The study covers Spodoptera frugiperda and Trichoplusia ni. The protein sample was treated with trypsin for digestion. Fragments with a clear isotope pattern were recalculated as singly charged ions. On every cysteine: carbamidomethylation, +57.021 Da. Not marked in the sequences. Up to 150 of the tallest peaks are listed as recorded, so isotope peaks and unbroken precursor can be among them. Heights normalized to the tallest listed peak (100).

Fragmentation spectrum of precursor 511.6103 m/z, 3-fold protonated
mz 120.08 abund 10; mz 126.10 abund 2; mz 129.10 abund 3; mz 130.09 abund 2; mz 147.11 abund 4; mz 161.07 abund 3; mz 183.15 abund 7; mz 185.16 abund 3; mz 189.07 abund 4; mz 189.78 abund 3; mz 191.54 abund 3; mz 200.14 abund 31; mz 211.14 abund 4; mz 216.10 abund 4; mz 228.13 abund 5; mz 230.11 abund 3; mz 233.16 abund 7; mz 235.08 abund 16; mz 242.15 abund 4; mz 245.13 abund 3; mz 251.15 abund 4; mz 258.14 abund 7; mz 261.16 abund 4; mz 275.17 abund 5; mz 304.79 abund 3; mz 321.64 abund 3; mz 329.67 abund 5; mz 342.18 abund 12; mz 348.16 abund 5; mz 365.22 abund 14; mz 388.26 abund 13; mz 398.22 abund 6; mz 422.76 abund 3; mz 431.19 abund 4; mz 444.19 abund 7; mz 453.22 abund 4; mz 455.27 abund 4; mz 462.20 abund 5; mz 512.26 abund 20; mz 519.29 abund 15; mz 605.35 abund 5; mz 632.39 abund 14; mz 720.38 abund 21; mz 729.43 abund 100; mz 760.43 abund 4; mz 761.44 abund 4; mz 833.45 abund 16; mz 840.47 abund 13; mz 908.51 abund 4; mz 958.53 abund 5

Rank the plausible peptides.
1) NLSM(+15.99)ITQPLMLQK (confidence 99%)

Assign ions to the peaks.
[(729.43, "y6"), (200.14, "a2"), (235.08, "int(SM(+15.99))"), (519.29, "y4"), (632.39, "y5"), (365.22, "y6^2+"), (840.47, "y7-17"), (388.26, "y3"), (342.18, "int(PLM)"), (444.19, "b4-18"), (183.15, "int(PL-28)"), (258.14, "y2-17"), (348.16, "int(LSM(+15.99))"), (228.13, "b2"), (958.53, "y8"), (462.20, "b4"), (275.17, "y2"), (211.14, "int(PL)"), (147.11, "y1"), (242.15, "int(LQ)"), (455.27, "int(PLML)"), (245.13, "int(LM)"), (230.11, "int(TQ)"), (129.10, "y1-18"), (130.09, "y1-17")]

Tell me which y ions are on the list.
y1, y2, y3, y4, y5, y6 and y8.